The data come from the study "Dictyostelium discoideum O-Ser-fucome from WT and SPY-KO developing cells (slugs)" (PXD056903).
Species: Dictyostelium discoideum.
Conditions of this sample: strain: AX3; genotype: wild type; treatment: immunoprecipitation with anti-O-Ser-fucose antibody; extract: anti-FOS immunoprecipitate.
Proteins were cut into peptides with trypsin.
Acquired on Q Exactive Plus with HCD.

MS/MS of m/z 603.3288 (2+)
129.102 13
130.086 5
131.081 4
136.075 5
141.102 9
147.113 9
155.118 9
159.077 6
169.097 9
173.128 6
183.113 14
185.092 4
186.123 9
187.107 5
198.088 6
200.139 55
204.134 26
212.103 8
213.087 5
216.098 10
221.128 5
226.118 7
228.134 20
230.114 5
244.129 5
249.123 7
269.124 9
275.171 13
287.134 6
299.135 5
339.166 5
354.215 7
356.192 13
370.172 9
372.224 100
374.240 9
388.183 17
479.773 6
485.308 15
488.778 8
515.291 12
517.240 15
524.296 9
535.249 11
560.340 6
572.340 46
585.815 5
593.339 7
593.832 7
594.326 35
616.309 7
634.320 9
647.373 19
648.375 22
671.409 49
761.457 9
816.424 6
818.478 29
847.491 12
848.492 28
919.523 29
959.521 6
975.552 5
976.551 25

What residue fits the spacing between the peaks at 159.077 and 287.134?
A gap of 128.057 fits glutamine (Q), residue mass 128.059.

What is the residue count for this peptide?
It contains 12 residues.

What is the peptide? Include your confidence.
1. ASQTFVSLPAGK (0.99)

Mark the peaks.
{"y1-H2O": 129.10, "y1-NH3": 130.09, "a2": 131.08, "PA-CO internal": 141.10, "y1": 147.11, "b2": 159.08, "PA internal": 169.10, "y2-H2O": 186.12, "y2-NH3": 187.11, "SQ-H2O internal": 198.09, "y2": 204.13, "QT-H2O internal": 212.10, "SQ internal": 216.10, "TF-CO internal": 221.13, "PAG internal": 226.12, "QT internal": 230.11, "TF internal": 249.12, "b3-H2O": 269.12, "y3": 275.17, "b3": 287.13, "y4-H2O": 354.22, "b4-H2O": 370.17, "y4": 372.22, "b4": 388.18, "y5": 485.31, "y10-H2O 2+": 515.29, "b5-H2O": 517.24, "y10 2+": 524.30, "b5": 535.25, "y6": 572.34, "parent-H2O 2+": 594.33, "b6-H2O": 616.31, "b6": 634.32, "y7": 671.41, "b8-H2O": 816.42, "y8": 818.48, "y9": 919.52}
Another precursor seems to contribute: NLQSISSVNLK [z=2] - b2 228.13, b3 356.19, y3 374.24, y5 560.34, y6 647.37, y8 847.49, y9 975.55